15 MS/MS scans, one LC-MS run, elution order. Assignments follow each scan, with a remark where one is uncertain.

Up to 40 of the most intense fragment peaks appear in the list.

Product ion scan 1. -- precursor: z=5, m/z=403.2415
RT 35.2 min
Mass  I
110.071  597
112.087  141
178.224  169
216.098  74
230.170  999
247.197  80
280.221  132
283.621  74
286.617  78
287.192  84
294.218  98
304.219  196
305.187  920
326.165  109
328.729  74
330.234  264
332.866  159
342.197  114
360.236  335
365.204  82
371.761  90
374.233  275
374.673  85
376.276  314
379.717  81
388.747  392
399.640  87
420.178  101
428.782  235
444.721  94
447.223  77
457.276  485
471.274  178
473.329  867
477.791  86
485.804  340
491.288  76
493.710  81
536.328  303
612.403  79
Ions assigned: 376.276 is y1; 473.329 is y2; 371.761 is y4^2+; 428.782 is y5^2+; 485.804 is y6^2+; 536.328 is y7^2+; 294.218 is b1^2+; 374.233 is b2^2+; 471.274 is b4^2+; 612.403 is y3-NH3; 399.640 is parent-H2O^5+; 110.071 is imm. H; 112.087 is imm. R-NH3; 230.170 is cleaved tag
Assignment: (+229.16)-K(+229.16)C(+57.02)GHTNNLRPK(+229.16) - 99%
Modified residues: a TMT 6/10/11-plex tag on the N-terminus, a TMT 6/10/11-plex tag on K1, carbamidomethylation on C2 and a TMT 6/10/11-plex tag on K11
Monoisotopic mass: 2011.1718 Da
Share of listed intensity explained: 51%
Precursor neutral mass: 2011.171 Da

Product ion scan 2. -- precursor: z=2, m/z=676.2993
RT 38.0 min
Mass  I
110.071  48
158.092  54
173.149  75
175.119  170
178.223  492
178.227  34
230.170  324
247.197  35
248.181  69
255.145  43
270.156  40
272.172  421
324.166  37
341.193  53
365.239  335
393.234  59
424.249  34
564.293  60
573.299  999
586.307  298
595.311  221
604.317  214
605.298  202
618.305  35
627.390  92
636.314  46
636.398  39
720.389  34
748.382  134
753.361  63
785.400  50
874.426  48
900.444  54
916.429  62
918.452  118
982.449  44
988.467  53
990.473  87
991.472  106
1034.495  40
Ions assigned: 175.119 is y1; 272.172 is y2; 393.234 is b1; 158.092 is y1-NH3; 255.145 is y2-NH3; 341.193 is y3-H3PO4; 748.382 is b5-CH4SO; 982.449 is b7-H3PO4; 365.239 is a1; 230.170 is cleaved tag
Assignment: (+229.16)-YM(+15.99)SGQTS(+79.97)PR - 95%
Modified residues: a TMT 6/10/11-plex tag on the N-terminus, oxidation on M2 and phosphorylation on S7
Monoisotopic mass: 1350.5842 Da
Share of listed intensity explained: 30%
Precursor neutral mass: 1350.584 Da

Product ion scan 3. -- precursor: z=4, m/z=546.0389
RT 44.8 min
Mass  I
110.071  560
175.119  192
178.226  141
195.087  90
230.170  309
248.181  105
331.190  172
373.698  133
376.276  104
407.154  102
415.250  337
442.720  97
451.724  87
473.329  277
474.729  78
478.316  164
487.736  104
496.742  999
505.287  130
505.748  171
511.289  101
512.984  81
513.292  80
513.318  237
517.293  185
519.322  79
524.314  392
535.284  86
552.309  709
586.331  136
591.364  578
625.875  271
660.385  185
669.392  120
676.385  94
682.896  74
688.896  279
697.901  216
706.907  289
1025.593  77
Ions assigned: 376.276 is y1; 473.329 is y2; 478.316 is y6^2+; 591.364 is y8^2+; 415.250 is b2; 552.309 is b3; 373.698 is b5^2+; 625.875 is y9-H3PO4^2+; 669.392 is y10-H3PO4^2+; 697.901 is y11-H3PO4^2+; 535.284 is b3-NH3; 451.724 is b7-H3PO4^2+; 524.314 is a3; 195.087 is int HG; 110.071 is imm. H; 230.170 is cleaved tag
Assignment: (+229.16)-ANHHGSS(+79.97)PEQVVRPK(+229.16) - 95%
Modified residues: a TMT 6/10/11-plex tag on the N-terminus, phosphorylation on S7 and a TMT 6/10/11-plex tag on K15
Monoisotopic mass: 2180.1257 Da
Share of listed intensity explained: 51%
Precursor neutral mass: 2180.126 Da

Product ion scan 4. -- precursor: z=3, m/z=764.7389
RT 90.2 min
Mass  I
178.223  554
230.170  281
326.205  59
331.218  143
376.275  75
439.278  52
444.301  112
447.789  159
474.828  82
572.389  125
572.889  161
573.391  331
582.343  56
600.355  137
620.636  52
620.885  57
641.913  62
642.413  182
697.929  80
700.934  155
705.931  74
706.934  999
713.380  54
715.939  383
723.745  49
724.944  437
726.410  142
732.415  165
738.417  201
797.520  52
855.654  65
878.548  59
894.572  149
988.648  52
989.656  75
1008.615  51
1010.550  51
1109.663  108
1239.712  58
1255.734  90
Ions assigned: 797.520 is y5; 894.572 is y6; 447.789 is y6^2+; 1008.615 is y7; 1109.663 is y8; 331.218 is b1; 444.301 is b2; 439.278 is y6-NH3^2+; 600.355 is b4-H3PO4; 1010.550 is b16-H3PO4^2+; 230.170 is cleaved tag
Assignment: (+229.16)-TLSS(+79.97)PTGTETNPPK(+229.16)APR - 70%; (+229.16)-TLS(+79.97)SPTGTETNPPK(+229.16)APR - 20%
Precursor neutral mass: 2291.195 Da

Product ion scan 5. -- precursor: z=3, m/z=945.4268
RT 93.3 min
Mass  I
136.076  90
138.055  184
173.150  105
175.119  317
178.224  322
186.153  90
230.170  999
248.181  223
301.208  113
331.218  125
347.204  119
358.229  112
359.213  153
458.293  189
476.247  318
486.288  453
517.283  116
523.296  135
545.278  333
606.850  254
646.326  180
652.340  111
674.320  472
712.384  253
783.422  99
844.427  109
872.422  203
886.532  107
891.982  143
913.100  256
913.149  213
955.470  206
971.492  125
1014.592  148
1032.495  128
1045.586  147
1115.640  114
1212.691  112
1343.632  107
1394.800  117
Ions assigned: 175.119 is y1; 347.204 is y3; 476.247 is y4; 1045.586 is y7; 523.296 is y7^2+; 652.340 is y9^2+; 359.213 is b1; 545.278 is b3; 674.320 is b4; 872.422 is b6; 971.492 is b7; 331.218 is a1; 517.283 is a3; 646.326 is a4; 844.427 is a6; 136.076 is imm. Y; 230.170 is cleaved tag
Assignment: (+229.16)-EGEEPTVYS(+79.97)DDEEPK(+229.16)DETAR - 60%; (+229.16)-EGEEPTVY(+79.97)SDDEEPK(+229.16)DETAR - 35%
Precursor neutral mass: 2833.259 Da

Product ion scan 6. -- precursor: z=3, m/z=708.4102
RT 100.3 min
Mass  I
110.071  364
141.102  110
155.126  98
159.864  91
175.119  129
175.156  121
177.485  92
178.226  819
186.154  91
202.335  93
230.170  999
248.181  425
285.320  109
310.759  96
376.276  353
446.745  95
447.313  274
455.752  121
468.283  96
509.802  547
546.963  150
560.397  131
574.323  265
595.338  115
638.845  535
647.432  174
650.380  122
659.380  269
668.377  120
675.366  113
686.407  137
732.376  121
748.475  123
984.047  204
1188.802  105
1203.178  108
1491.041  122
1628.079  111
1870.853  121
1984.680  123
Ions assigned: 376.276 is y1; 447.313 is y2; 560.397 is y3; 647.432 is y4; 748.475 is y5; 509.802 is b5^2+; 574.323 is b6^2+; 638.845 is b7^2+; 230.170 is cleaved tag
Assignment: (+229.16)-K(+229.16)QSTDEEVTSLAK(+229.16) - 99%
Modified residues: a TMT 6/10/11-plex tag on the N-terminus, a TMT 6/10/11-plex tag on K1 and a TMT 6/10/11-plex tag on K13
Monoisotopic mass: 2122.2090 Da
Share of listed intensity explained: 41%
Precursor neutral mass: 2122.209 Da

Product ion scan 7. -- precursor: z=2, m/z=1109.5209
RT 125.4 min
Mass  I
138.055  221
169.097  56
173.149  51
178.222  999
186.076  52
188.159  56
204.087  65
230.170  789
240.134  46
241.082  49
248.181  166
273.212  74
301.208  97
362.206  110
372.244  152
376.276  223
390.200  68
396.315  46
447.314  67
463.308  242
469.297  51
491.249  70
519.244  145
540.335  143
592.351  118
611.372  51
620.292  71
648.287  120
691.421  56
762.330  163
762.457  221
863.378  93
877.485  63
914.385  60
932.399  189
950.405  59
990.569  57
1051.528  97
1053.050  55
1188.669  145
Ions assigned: 376.276 is y1; 463.308 is y2; 592.351 is y3; 691.421 is y4; 762.457 is y5; 877.485 is y6; 990.569 is y7; 1188.669 is y9; 390.200 is b1; 519.244 is b2; 648.287 is b3; 762.330 is b4; 863.378 is b5; 932.399 is b6-H3PO4; 362.206 is a1; 491.249 is a2; 620.292 is a3; 230.170 is cleaved tag
Assignment: (+229.16)-C(+57.02)EENTS(+79.97)PTLDAVESK(+229.16) - 98%
Modified residues: a TMT 6/10/11-plex tag on the N-terminus, carbamidomethylation on C1, phosphorylation on S6 and a TMT 6/10/11-plex tag on K15
Monoisotopic mass: 2217.0278 Da
Share of listed intensity explained: 52%
Precursor neutral mass: 2217.027 Da

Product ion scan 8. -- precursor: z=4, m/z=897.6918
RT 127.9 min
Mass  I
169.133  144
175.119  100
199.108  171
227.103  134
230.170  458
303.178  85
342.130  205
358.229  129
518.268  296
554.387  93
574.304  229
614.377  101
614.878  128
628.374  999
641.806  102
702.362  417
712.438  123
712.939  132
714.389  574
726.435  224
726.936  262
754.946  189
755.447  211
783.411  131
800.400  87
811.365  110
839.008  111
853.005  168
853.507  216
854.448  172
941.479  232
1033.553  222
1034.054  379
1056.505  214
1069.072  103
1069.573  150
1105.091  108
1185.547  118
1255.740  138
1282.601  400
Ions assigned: 175.119 is y1; 303.178 is y2; 518.268 is y4; 714.389 is y6; 358.229 is b1; 574.304 is b3; 702.362 is b4; 1255.740 is b7; 628.374 is b7^2+; 726.435 is b9^2+; 754.946 is b10^2+; 853.005 is b12^2+; 1033.553 is b15^2+; 1069.072 is b16^2+; 783.411 is y7-H3PO4; 854.448 is y8-H3PO4; 941.479 is y9-H3PO4; 1056.505 is y10-H3PO4; 1185.547 is y11-H3PO4; 1282.601 is y12-H3PO4; 641.806 is y12-H3PO4^2+; 199.108 is int PE-CO; 227.103 is int PE; 342.130 is int PED; 554.387 is int PVK(+229.16); 230.170 is cleaved tag; 726.936 is b9^2+ isotope; 755.447 is b10^2+ isotope; 853.507 is b12^2+ isotope; 1034.054 is b15^2+ isotope; 1069.573 is b16^2+ isotope
Assignment: (+229.16)-QSEQPVK(+229.16)PVGPVMDDAAPEDSAS(+79.97)PVSQQR - 99%
Modified residues: a TMT 6/10/11-plex tag on the N-terminus, a TMT 6/10/11-plex tag on K7 and phosphorylation on S23
Monoisotopic mass: 3586.7380 Da
Share of listed intensity explained: 88%
Precursor neutral mass: 3586.738 Da

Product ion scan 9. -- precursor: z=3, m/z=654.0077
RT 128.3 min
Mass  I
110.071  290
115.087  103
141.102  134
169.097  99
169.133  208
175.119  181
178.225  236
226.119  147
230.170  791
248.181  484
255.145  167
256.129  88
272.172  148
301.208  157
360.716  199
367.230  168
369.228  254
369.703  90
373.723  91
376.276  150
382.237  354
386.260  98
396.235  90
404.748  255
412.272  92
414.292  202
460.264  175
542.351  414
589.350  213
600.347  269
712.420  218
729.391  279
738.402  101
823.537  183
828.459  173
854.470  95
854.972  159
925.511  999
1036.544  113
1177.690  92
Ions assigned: 175.119 is y1; 272.172 is y2; 600.347 is y6; 729.391 is y7; 828.459 is y8; 925.511 is y9; 301.208 is b1; 414.292 is b2; 542.351 is b3; 255.145 is y2-NH3; 1036.544 is y10-NH3; 712.420 is b5-H3PO4; 230.170 is cleaved tag
Assignment: (+229.16)-ALQTS(+79.97)PQPVEGTGLPR - 80%; (+229.16)-ALQT(+79.97)SPQPVEGTGLPR - 15%
Precursor neutral mass: 1959.001 Da

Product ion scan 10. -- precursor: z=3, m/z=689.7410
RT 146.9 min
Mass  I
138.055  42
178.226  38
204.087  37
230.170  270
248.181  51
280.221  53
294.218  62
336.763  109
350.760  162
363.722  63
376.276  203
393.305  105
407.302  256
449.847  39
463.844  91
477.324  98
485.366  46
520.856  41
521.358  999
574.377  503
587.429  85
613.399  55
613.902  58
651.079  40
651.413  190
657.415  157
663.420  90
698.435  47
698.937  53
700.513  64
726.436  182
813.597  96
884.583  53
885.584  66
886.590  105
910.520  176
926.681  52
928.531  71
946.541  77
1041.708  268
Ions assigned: 376.276 is y1; 477.324 is y2; 574.377 is y3; 587.429 is b1; 294.218 is b1^2+; 700.513 is b2; 350.760 is b2^2+; 813.597 is b3; 407.302 is b3^2+; 926.681 is b4; 463.844 is b4^2+; 1041.708 is b5; 521.358 is b5^2+; 613.399 is b7^2+; 657.415 is y4-H3PO4; 928.531 is y7-H3PO4; 698.435 is b9-H3PO4^2+; 230.170 is cleaved tag; 613.902 is b7^2+ isotope; 698.937 is b9-H3PO4^2+ isotope
Assignment: (+229.16)-K(+229.16)LLLDPSST(+79.97)PTK(+229.16) - 90%; (+229.16)-K(+229.16)LLLDPSS(+79.97)TPTK(+229.16) - 5%
Modified residues: a TMT 6/10/11-plex tag on the N-terminus, a TMT 6/10/11-plex tag on K1, phosphorylation on T9 and a TMT 6/10/11-plex tag on K12
Monoisotopic mass: 2066.1997 Da
Share of listed intensity explained: 69%
Precursor neutral mass: 2066.201 Da

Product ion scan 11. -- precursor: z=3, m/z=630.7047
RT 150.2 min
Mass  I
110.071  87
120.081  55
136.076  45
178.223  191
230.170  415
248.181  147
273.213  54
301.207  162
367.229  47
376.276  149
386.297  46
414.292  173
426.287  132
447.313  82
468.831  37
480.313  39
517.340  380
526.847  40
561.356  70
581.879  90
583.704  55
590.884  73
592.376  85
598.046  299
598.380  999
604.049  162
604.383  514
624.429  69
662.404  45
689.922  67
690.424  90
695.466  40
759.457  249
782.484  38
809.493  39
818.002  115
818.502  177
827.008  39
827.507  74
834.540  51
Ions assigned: 376.276 is y1; 447.313 is y2; 561.356 is y3; 662.404 is y4; 759.457 is y5; 301.207 is b1; 414.292 is b2; 624.429 is b4; 695.466 is b5; 426.287 is b6^2+; 689.922 is y11-H3PO4^2+; 834.540 is b6-NH3; 517.340 is b8-H3PO4^2+; 273.213 is a1; 386.297 is a2; 598.046 is parent-H3PO4^3+; 230.170 is cleaved tag; 690.424 is y11-H3PO4^2+ isotope
Assignment: (+229.16)-ALPLARLS(+79.97)PTNAK(+229.16) - 99%
Modified residues: a TMT 6/10/11-plex tag on the N-terminus, phosphorylation on S8 and a TMT 6/10/11-plex tag on K13
Monoisotopic mass: 1889.0905 Da
Share of listed intensity explained: 45%
Precursor neutral mass: 1889.092 Da

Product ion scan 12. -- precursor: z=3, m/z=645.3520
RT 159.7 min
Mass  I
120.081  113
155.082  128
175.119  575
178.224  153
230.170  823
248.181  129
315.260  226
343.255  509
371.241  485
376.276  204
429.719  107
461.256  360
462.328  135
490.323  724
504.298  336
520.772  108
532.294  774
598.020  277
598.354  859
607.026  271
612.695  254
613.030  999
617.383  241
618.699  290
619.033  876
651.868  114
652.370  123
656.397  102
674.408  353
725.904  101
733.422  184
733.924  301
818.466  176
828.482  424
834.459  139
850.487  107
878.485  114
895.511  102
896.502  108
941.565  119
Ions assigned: 175.119 is y1; 371.241 is y3; 343.255 is b1; 490.323 is b2; 674.408 is b4; 828.482 is b6; 941.565 is b7; 895.511 is y8-H3PO4; 656.397 is b4-H2O; 733.422 is b12-H3PO4^2+; 315.260 is a1; 462.328 is a2; 612.695 is parent-H3PO4^3+; 120.081 is imm. F; 230.170 is cleaved tag; 733.924 is b12-H3PO4^2+ isotope
Assignment: (+229.16)-LFPSPGLPTRTS(+79.97)PVR - 85%; (+229.16)-LFPSPGLPTRT(+79.97)SPVR - 5%; (+229.16)-LFPSPGLPT(+79.97)RTSPVR - 5%
Modified residues: a TMT 6/10/11-plex tag on the N-terminus and phosphorylation on S12
Monoisotopic mass: 1933.0389 Da
Share of listed intensity explained: 43%
Precursor neutral mass: 1933.034 Da

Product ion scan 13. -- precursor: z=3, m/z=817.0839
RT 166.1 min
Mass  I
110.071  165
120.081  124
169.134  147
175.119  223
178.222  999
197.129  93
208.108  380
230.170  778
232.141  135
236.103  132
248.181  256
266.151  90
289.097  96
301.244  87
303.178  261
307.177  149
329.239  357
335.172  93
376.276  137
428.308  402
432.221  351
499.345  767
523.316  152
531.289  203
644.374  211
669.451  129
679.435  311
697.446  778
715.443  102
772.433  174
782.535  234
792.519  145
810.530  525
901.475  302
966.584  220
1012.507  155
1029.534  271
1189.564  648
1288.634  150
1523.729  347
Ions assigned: 175.119 is y1; 232.141 is y2; 303.178 is y3; 432.221 is y4; 531.289 is y5; 266.151 is y5^2+; 644.374 is y6; 772.433 is y7; 901.475 is y8; 1029.534 is y9; 1189.564 is y10; 1288.634 is y11; 329.239 is b1; 428.308 is b2; 499.345 is b3; 697.446 is b5; 810.530 is b6; 1012.507 is y9-NH3; 679.435 is b5-H2O; 792.519 is b6-H2O; 966.584 is b8-H3PO4; 301.244 is a1; 669.451 is a5; 782.535 is a6; 169.134 is int PV-CO; 197.129 is int PV; 289.097 is int C(+57.02)Q; 230.170 is cleaved tag
Assignment: (+229.16)-VVAPTISS(+79.97)PVC(+57.02)QEQLVEAGR - 90%; (+229.16)-VVAPTIS(+79.97)SPVC(+57.02)QEQLVEAGR - 10%
Modified residues: a TMT 6/10/11-plex tag on the N-terminus, phosphorylation on S8 and carbamidomethylation on C11
Monoisotopic mass: 2448.2287 Da
Share of listed intensity explained: 73%
Precursor neutral mass: 2448.230 Da

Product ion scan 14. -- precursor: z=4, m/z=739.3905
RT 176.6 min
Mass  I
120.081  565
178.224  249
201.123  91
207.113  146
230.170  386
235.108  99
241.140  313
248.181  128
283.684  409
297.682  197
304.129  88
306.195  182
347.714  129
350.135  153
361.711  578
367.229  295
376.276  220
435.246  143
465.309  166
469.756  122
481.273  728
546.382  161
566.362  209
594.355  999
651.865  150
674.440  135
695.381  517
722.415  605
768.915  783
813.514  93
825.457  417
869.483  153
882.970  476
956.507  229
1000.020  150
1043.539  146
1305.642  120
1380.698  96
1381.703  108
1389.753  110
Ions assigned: 376.276 is y1; 546.382 is y3; 674.440 is y4; 465.309 is y6^2+; 651.865 is y9^2+; 1389.753 is y10; 695.381 is y10^2+; 768.915 is y11^2+; 825.457 is y12^2+; 882.970 is y13^2+; 1000.020 is y15^2+; 367.229 is b1; 481.273 is b2; 241.140 is b2^2+; 594.355 is b3; 297.682 is b3^2+; 722.415 is b4; 361.711 is b4^2+; 869.483 is b5; 435.246 is b5^2+; 956.507 is b6; 1043.539 is b7; 1305.642 is b9; 813.514 is y5-NH3; 469.756 is b6-H2O^2+; 566.362 is a3; 207.113 is int FS-CO; 235.108 is int FS; 350.135 is int SFD; 120.081 is imm. F; 230.170 is cleaved tag
Assignment: (+229.16)-HNIQFSSFDIFSDEEVRQGLK(+229.16) - 99%
Modified residues: a TMT 6/10/11-plex tag on the N-terminus and a TMT 6/10/11-plex tag on K21
Monoisotopic mass: 2953.5340 Da
Share of listed intensity explained: 87%
Precursor neutral mass: 2953.533 Da

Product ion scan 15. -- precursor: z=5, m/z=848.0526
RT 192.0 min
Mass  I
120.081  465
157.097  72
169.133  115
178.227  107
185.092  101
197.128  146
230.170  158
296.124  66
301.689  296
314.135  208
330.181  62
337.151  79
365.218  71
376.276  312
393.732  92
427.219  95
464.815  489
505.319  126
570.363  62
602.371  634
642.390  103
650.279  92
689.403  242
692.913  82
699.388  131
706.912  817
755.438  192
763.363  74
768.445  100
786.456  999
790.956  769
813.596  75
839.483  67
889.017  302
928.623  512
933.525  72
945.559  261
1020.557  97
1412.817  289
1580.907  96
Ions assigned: 376.276 is y1; 505.319 is y2; 602.371 is y3; 301.689 is y3^2+; 689.403 is y4; 786.456 is y5; 393.732 is y5^2+; 933.525 is y6; 1020.557 is y7; 813.596 is b3; 928.623 is b4; 464.815 is b4^2+; 570.363 is b6^2+; 642.390 is b8^2+; 1412.817 is b9; 706.912 is b9^2+; 755.438 is b10^2+; 1580.907 is b11; 790.956 is b11^2+; 839.483 is b12^2+; 889.017 is b13^2+; 945.559 is b14^2+; 768.445 is y5-H2O; 157.097 is int PS-CO; 169.133 is int PV-CO; 185.092 is int PS; 197.128 is int PV; 296.124 is int PTD-H2O; 314.135 is int PTD; 365.218 is int PAPV; 427.219 is int PTDL; 120.081 is imm. F; 230.170 is cleaved tag
Assignment: (+229.16)-K(+229.16)ILDPNSGEPAPVLSS(+79.97)PTPTDLSTFLSFPSPEK(+229.16) - 40%; (+229.16)-K(+229.16)ILDPNSGEPAPVLSSPT(+79.97)PTDLSTFLSFPSPEK(+229.16) - 25%; (+229.16)-K(+229.16)ILDPNSGEPAPVLSSPTPTDLS(+79.97)TFLSFPSPEK(+229.16) - 10%; (+229.16)-K(+229.16)ILDPNSGEPAPVLSSPTPTDLST(+79.97)FLSFPSPEK(+229.16) - 5%
Precursor neutral mass: 4235.227 Da

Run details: Origin (species): Mus musculus. Phosphoproteomic comparison of IRE1 knockout mouse embryonic fibroblasts with knockout cells re-expressing HA-tagged IRE1, grown in 25 mM glucose medium. Biological replicates of both genotypes were TMT-labelled, pooled and analysed in a single multiplexed run after phosphopeptide enrichment. Lysis, trypsin digestion, TMT labelling, pooling, Fe-NTA phosphopeptide enrichment; nanoLC C18 180 min gradient on Orbitrap Fusion Lumos, DDA with HCD MS2 in Orbitrap. Recorded for this sample: strain: mouse embryonic fibroblasts; material: cells; medium: 25 mM glucose medium; extract: Fe-NTA phosphopeptide enrichment; mixed genotypes: IRE1 knockout and IRE1 knockout with IRE1-HA re-expression. Proteolytic enzyme: trypsin. The peptide ions were fragmented by HCD; the mass spectrometer was Orbitrap Fusion Lumos.